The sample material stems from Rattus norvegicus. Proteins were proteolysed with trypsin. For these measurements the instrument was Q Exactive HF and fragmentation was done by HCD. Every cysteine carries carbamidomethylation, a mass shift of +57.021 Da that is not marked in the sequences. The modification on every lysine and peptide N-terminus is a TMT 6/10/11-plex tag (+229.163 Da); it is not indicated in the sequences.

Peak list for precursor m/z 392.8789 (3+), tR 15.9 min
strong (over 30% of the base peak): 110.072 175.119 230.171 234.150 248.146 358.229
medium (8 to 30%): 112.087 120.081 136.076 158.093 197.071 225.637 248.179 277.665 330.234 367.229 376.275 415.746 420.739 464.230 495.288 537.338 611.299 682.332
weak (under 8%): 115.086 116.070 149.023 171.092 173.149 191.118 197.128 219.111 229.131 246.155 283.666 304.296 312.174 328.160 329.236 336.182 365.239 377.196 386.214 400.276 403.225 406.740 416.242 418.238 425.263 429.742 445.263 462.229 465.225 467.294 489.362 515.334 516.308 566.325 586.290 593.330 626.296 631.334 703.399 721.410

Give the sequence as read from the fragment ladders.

The neutral mass is 1175.615 Da for the 3+ precursor at m/z 392.8789.

Series: y; read from: C-terminus; start: water plus a proton (19.018):
y1 175.119: +156.101 = R
y2 246.155: +71.036 = A
y3 377.196: +131.041 = M
y4 464.230: +87.034 = S
y5 611.299: +147.069 = F
y6 682.332: +71.033 = A
The last y ion falls 494.29 short of MH+, which corresponds to a gap that fits H + Q, after taking off the terminal +229.16 (order open)

For the b series, read from the N-terminus and start from a proton (1.007):
b1 358.229: +357.222 = Q with the terminal +229.16
b2 495.288: +137.059 = H
b3 566.325: +71.037 = A

The peptide QHAFSMAR is the match, with a theoretical mass of 1175.607 Da.

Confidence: almost certain
Peak labels:
110.072 imm(H)
112.087 imm(R-NH3)
120.081 imm(F)
158.093 y1-NH3
175.119 y1
191.118 AF-CO internal
219.111 AF internal
229.131 y2-NH3
230.171 whole tag
246.155 y2
248.146 b2^2
283.666 b3^2
330.234 a1
358.229 b1
377.196 y3
464.230 y4
467.294 a2
495.288 b2
566.325 b3
611.299 y5
682.332 y6